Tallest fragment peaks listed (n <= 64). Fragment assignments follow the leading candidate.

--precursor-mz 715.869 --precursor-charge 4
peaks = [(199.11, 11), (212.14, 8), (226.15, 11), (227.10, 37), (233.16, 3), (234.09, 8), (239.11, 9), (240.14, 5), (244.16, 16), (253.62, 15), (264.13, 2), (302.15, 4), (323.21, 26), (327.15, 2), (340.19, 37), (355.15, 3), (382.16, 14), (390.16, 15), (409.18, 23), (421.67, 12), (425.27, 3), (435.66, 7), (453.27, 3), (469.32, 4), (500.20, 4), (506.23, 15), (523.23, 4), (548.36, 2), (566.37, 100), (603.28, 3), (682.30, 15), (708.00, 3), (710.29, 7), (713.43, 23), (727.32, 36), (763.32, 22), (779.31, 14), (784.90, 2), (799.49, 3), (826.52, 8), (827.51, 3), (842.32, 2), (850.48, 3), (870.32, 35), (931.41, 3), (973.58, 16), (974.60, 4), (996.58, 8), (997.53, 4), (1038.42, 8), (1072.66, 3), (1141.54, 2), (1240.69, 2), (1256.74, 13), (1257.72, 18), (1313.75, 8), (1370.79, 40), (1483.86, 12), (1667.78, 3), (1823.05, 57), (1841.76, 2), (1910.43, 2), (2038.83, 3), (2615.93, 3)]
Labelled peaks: y2 +PK at 244.16, y4 +PK at 469.32, y5 +P at 566.37, y6 +F at 713.43, y7 +L at 826.52, y8 +F at 973.58, y9 +V at 1072.66, y11 +PS at 1256.74, y12 +G at 1313.75, y13 +G at 1370.79, y14 +L at 1483.86, y17 +PEL at 1823.05, b2 +TH at 239.11, b4 +TC[Carbamidomethyl] at 500.20, b6 +PP[Oxidation] at 710.29, b7 +C[Carbamidomethyl] at 870.32, b7(2+) at 435.66, b9 +PA at 1038.42, y2-H2O at 226.15, a6 at 682.30, internal PE-CO at 199.11, internal PE at 227.10, internal PPK at 323.21, internal PEL at 340.19, internal PELL at 453.27
Proposed peptide: THTC[Carbamidomethyl]PP[Oxidation]C[Carbamidomethyl]PAPELLGGPSVFLFPPKPK
Confidence: 35%
Other candidates: THTC[Carbamidomethyl]P[Oxidation]PC[Carbamidomethyl]PAPELLGGPSVFLFPPKPK (35%)
Measured neutral mass: 2859.447 Da

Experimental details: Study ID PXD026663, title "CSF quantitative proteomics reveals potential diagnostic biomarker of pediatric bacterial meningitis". organism=Homo sapiens. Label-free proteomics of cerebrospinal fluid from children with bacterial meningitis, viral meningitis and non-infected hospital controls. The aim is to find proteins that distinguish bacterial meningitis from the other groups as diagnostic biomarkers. Proteolytic enzyme: trypsin. The measurements were made on Q Exactive. Where isotope peaks gave a fragment's charge, it was converted to its singly charged m/z.